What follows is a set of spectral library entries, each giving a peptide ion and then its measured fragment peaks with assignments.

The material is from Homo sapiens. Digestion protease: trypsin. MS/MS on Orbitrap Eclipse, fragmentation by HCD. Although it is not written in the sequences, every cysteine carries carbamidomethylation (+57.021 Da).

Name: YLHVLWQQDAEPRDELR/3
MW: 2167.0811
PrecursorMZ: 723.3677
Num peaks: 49
110.071 17 Imm-H
125.422 4
129.102 12
130.065 5
136.075 15 Imm-Y
151.209 10
151.243 30
151.251 26
151.262 7
159.092 6 Imm-W
171.211 5
175.119 8 y1
198.006 5
209.140 14 internal HV-CO
237.134 14 internal HV
245.254 6
248.089 6
249.161 13 a2
288.203 18 y2
350.219 7 internal LHV
396.200 7 b3-H2O
414.214 43 b3
417.247 8 y3
458.231 7
493.257 16 y8++
513.286 18 b4
514.186 6
559.743 6
620.267 7
626.370 9 b5
631.319 47 y15+++
678.833 10 y11++
679.327 11
748.327 10
771.871 46 y12++
785.420 9 y6
825.366 6
828.414 100 y13++
839.427 14
859.352 6
877.371 7
877.947 60 y14++
915.466 8
936.952 22
946.472 25 y15++
1083.536 7
1183.595 7 b9
1205.587 7
1878.062 6
P(correct): 99%